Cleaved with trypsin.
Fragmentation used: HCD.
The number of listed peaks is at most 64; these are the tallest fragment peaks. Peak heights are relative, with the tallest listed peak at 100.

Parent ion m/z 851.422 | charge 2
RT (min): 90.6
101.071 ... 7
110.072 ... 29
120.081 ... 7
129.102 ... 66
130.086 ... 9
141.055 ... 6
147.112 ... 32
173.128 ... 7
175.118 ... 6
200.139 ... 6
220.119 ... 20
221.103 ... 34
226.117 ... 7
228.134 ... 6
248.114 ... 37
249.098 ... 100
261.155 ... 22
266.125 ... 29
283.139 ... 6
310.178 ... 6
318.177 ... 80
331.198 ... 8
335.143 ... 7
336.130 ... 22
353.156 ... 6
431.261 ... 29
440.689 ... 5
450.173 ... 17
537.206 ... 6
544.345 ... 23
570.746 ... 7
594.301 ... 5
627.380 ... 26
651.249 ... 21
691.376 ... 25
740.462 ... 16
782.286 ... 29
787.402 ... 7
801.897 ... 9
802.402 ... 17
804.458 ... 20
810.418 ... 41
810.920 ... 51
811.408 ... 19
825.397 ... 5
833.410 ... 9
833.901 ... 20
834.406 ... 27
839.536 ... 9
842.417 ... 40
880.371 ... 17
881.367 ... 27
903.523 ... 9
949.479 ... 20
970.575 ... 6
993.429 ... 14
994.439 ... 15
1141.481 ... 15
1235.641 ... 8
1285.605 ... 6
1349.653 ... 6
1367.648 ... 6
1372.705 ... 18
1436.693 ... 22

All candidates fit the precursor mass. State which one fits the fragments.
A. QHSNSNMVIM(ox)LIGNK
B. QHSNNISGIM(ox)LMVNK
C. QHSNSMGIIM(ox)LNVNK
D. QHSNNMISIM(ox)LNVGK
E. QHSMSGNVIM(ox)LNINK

The answer is A.

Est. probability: 99%
Peak assignments:
a1+: 101.071
Imm-H: 110.072
y1-H2O+: 129.102
y1-NH3+: 130.086
y1+: 147.112
b2-H2O+: 248.114
b2-NH3+: 249.098
y2+: 261.155
b2+: 266.125
y3+: 318.177
b3-H2O+: 335.143
b3-NH3+: 336.130
b3+: 353.156
y4+: 431.261
b8-H2O++: 440.689
b4-NH3+: 450.173
b5-NH3+: 537.206
y5+: 544.345
b10-H2O++: 570.746
y6-CH4SO+: 627.380
b6-NH3+: 651.249
y6+: 691.376
y7-CH4SO+: 740.462
b7-NH3+: 782.286
y7+: 804.458
y8-CH4SO+: 839.536
parent-H2O++: 842.417
b8-H2O+: 880.371
y8+: 903.523
y9-CH4SO+: 970.575
b9-NH3+: 994.439
b10-NH3+: 1141.481
y11+: 1235.641
b12-NH3+: 1367.648